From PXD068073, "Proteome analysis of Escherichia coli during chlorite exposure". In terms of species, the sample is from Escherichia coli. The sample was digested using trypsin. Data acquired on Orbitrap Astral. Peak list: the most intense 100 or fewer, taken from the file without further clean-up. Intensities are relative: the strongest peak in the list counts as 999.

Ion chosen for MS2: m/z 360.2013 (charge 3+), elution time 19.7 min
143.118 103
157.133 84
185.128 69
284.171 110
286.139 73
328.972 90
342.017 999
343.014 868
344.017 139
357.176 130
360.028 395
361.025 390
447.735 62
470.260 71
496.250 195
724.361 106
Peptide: IAGIN[+0.9840]IPDHK
Match probability: 98%
Molecular formula: C48H79N13O15
Mass error: +0.2 ppm
Explained intensity: 23%
Bonds covered: 5 of 9
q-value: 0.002
Species: Escherichia coli
Precursor neutral mass: 1077.582 Da
Residues the ladder does not order: I1-A2, G3-I4, P7-D8, H9-K10
Ion assignments:
y2 284.171
y4 496.250
y6 724.361
y8^2 447.735
b2 185.128
b5 470.260
a2 157.133
int GIN[+0.9840] 286.139
int AGIN[+0.9840] 357.176